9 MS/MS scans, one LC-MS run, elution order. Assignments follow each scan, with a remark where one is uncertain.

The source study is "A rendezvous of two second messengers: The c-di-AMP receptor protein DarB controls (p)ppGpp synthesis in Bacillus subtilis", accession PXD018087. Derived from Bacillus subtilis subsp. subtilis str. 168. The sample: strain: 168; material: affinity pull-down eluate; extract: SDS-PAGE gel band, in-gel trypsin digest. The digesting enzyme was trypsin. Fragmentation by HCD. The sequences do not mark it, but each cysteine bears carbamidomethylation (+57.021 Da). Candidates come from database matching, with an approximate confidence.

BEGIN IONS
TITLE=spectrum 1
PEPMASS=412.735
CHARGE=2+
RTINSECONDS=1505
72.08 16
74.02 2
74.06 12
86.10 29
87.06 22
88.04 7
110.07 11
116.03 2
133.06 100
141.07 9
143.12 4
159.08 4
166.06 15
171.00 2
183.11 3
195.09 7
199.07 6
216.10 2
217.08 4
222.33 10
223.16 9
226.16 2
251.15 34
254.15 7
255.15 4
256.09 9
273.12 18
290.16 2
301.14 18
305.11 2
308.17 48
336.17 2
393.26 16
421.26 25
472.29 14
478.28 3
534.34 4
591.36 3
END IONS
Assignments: 74.06 immonium T | 86.10 immonium L/I | 87.06 immonium N | 110.07 immonium H | 116.03 y1-NH3 | 133.06 y1 | 141.07 internal-GT-H2O | 159.08 internal-GT | 195.09 internal-HG | 216.10 y2-H2O | 217.08 y2-NH3 | 223.16 a2 | 251.15 b2 | 273.12 y3-H2O | 290.16 b3-H2O | 308.17 b3 | 393.26 a4 | 421.26 b4 | 534.34 b5 | 591.36 b6
Best hit: LHGLIGTN
ID confidence: very strong, 99%
Competing matches: n/a

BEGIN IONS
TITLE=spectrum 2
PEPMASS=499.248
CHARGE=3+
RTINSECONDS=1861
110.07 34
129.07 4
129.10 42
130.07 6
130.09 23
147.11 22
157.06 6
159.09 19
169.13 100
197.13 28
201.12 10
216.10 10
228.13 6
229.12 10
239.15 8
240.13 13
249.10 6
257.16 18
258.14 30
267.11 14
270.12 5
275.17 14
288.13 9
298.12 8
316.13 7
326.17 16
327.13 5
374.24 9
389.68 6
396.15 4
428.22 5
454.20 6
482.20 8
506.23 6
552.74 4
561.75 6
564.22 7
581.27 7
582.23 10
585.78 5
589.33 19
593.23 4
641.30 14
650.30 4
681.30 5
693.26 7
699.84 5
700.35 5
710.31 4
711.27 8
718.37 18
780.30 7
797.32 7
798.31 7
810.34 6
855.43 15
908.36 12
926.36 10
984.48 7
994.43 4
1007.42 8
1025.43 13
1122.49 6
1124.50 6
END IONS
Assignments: 110.07 immonium H | 129.10 y1-H2O | 130.09 y1-NH3 | 147.11 y1 | 159.09 immonium W | 169.13 a2 | 197.13 b2 | 201.12 internal-VE-CO | 216.10 internal-SQ | 228.13 internal-QV | 229.12 internal-VE | 249.10 internal-EH-H2O | 257.16 y2-H2O | 258.14 y2-NH3 | 267.11 internal-EH | 275.17 y2 | 288.13 internal-EW-CO | 298.12 internal-EW-H2O | 316.13 internal-EW | 326.17 b3 | 374.24 y3 | 389.68 b6^2+ | 396.15 internal-EHE | 428.22 y7^2+ | 454.20 b7^2+ | 482.20 internal-HESQ | 552.74 b9-H2O^2+ | 561.75 b9^2+ | 582.23 internal-EWEH | 585.78 y9^2+ | 589.33 y5 | 641.30 b5 | 650.30 y10^2+ | 699.84 y11^2+ | 718.37 y6 | 855.43 y7 | 984.48 y8 | 994.43 b8 | 1122.49 b9
Best hit: PVEWEHESQVQK
ID confidence: very strong, 99%
Competing matches: n/a

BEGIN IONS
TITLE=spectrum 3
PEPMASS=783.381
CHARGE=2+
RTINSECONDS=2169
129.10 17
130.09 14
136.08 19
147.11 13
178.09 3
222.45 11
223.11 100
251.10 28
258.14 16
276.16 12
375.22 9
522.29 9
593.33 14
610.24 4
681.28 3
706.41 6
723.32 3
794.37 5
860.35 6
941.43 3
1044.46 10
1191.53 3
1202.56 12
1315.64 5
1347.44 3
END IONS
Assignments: 129.10 y1-H2O | 130.09 y1-NH3 | 136.08 immonium Y | 147.11 y1 | 223.11 a2 | 251.10 b2 | 258.14 y2-H2O | 276.16 y2 | 375.22 y3 | 522.29 y4 | 593.33 y5 | 706.41 y6 | 860.35 b7 | 1044.46 b9 | 1191.53 b10 | 1202.56 y10 | 1315.64 y11
Best hit: SYLS[+27.9949]DEHIAFVEK
ID confidence: strong, 85%
Competing matches: n/a

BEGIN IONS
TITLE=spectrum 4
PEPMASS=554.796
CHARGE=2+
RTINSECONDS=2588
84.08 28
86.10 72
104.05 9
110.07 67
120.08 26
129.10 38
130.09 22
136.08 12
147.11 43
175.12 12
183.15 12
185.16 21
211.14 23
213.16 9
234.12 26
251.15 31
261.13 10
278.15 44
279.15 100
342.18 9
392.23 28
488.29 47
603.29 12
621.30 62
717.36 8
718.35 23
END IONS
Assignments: 84.08 immonium K-NH3 | 86.10 immonium L/I | 104.05 immonium M | 110.07 immonium H | 129.10 y1-H2O | 130.09 y1-NH3 | 147.11 y1 | 183.15 internal-PI-CO | 211.14 internal-PI | 251.15 a2 | 261.13 b2-H2O | 278.15 y2 | 279.15 b2 | 342.18 internal-PIM | 392.23 b3 | 488.29 y4 | 603.29 b5-H2O | 621.30 b5 | 717.36 y6 | 718.35 b6
Best hit: [+27.9949]-LHINDPIMK
ID confidence: strong, 90%
Competing matches: n/a

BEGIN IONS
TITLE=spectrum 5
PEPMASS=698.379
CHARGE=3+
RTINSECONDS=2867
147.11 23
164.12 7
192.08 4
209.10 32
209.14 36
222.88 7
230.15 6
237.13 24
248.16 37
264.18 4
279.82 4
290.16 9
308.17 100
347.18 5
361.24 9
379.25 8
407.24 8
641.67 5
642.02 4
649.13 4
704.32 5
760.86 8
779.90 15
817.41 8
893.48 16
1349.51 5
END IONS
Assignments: 147.11 y1 | 209.10 internal-AH | 209.14 internal-HV-CO | 230.15 y2-H2O | 237.13 internal-HV | 248.16 y2 | 290.16 b3-H2O | 308.17 b3 | 361.24 y3 | 379.25 a4 | 407.24 b4 | 704.32 b13^2+ | 760.86 b14^2+ | 817.41 b15^2+ | 893.48 y16^2+
Best hit: VAHVQVGNNLEHALLVLTK and a calcium ion in place of two protons (+37.947 Da), position not fixed by the fragments
ID confidence: strong, 90%
Competing matches: n/a

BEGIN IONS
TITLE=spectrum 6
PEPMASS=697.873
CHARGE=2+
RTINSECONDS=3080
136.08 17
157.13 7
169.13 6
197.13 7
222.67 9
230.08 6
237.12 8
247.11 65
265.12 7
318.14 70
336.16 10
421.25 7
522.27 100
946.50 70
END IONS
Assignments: 136.08 immonium Y | 169.13 internal-PV-CO | 197.13 internal-PV | 237.12 a2 | 247.11 b2-H2O | 265.12 b2 | 318.14 b3-H2O | 336.16 b3 | 522.27 y4 | 946.50 y8
Best hit: YTAIPVLDPSYR
ID confidence: strong, 85%
Competing matches: n/a

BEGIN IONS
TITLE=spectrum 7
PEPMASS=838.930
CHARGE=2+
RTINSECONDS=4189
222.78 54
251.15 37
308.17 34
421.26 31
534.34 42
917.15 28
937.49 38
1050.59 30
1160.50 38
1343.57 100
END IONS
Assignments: 251.15 b2 | 308.17 b3 | 421.26 b4 | 534.34 b5 | 937.49 b9 | 1050.59 b10
Best hit: LHGLIGTNMIM[+15.9949]NSIF
ID confidence: strong, 90%
Competing matches: n/a

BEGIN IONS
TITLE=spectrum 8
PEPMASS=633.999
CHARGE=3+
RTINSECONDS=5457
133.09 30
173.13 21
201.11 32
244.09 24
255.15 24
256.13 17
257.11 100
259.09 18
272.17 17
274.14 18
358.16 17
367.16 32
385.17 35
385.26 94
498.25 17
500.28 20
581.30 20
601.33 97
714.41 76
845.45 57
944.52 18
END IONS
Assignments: 244.09 internal-DQ | 255.15 y2-NH3 | 257.11 b2 | 259.09 internal-EE | 272.17 y2 | 358.16 internal-VEE | 367.16 b3-H2O | 385.17 b3 | 385.26 y3 | 498.25 b4 | 500.28 y4 | 581.30 b5-H2O | 601.33 y5 | 714.41 y6 | 845.45 y7 | 944.52 y8
Best hit: [+27.9949]-LDQITVEEVMLTDIPR
ID confidence: strong, 85%
Competing matches: n/a

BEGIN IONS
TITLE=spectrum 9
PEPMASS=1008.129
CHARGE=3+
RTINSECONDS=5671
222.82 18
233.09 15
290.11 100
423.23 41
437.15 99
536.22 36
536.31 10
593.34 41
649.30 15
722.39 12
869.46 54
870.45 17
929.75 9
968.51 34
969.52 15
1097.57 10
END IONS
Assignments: 233.09 b2 | 290.11 b3 | 423.23 y3 | 437.15 b4 | 536.22 b5 | 536.31 y4 | 593.34 y5 | 649.30 b6 | 722.39 y6 | 869.46 y7 | 968.51 y8
Best hit: [+27.9949]-GFGM[+15.9949]VINNGFVCVENDEQVFEGIFTR
ID confidence: weak, 40%
Competing matches: n/a